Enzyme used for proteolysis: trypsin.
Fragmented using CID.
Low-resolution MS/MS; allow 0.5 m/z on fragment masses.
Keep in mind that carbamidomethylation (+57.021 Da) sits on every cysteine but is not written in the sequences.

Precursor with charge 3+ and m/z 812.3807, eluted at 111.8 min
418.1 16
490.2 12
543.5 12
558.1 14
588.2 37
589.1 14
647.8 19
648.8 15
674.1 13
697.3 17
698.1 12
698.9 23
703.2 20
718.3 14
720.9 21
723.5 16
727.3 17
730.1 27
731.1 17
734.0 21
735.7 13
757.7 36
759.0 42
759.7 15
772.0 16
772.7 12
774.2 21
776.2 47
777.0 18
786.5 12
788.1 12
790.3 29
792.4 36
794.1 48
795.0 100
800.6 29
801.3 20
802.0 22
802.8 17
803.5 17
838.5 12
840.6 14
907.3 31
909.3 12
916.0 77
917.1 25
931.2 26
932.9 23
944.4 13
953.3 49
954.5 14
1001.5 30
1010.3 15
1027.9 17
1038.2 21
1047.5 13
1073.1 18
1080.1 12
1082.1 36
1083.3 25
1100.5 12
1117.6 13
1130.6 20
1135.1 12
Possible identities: {"N[+0.9840]GDGEITLDEM[+15.9949]AAALDTLGLGADR": "speculative"}
Measured neutral mass: 2434.120 Da
Peaks accounted for: 418.1: y4, 588.2: y6, 589.1: y6 iso1, 703.2: b14 2+, 759.7: b15 2+, 802.0: y8, 916.0: b9, 953.3: b19 2+, 1073.1: b22 2+